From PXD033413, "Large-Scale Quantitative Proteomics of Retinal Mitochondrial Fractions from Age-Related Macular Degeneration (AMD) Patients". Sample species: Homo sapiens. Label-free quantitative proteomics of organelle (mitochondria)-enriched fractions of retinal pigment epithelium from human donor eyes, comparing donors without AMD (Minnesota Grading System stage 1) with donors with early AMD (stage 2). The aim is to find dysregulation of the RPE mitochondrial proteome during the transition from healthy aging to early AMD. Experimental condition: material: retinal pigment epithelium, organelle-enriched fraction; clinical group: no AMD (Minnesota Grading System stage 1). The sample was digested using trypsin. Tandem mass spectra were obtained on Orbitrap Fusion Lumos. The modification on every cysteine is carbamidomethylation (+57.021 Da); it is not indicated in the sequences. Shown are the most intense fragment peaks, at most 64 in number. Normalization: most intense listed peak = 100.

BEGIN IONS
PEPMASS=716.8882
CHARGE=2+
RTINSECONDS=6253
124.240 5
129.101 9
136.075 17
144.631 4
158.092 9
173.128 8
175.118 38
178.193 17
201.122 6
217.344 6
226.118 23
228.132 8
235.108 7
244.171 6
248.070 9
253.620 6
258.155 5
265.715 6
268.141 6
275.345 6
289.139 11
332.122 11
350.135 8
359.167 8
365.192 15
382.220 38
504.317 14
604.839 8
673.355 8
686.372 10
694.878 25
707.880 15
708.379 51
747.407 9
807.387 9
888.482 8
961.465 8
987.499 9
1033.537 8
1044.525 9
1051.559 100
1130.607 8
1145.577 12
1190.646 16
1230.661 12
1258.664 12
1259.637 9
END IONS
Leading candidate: PQRPYMTLGTLR, secure
Bonds covered: 6 of 11; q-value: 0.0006; Source protein: ATP-binding cassette sub-family D member 3 (ABCD3, P28288); Position in protein: 509-520; Species: Homo sapiens; Termini: one end was not made by the enzyme; Residues the ladder does not order: P1-Q2, P4-L8
Peak labels: 136.075 is imm. Y | 158.092 is y1-NH3 | 175.118 is y1 | 226.118 is b2 | 365.192 is b3-NH3 | 382.220 is b3 | 707.880 is prec-H2O^2 | 708.379 is prec-NH3^2 | 987.499 is b8 | 1033.537 is y9-H2O | 1044.525 is b9 | 1051.559 is y9 | 1145.577 is b10 | 1190.646 is y10-NH3 | 1230.661 is a11 | 1258.664 is b11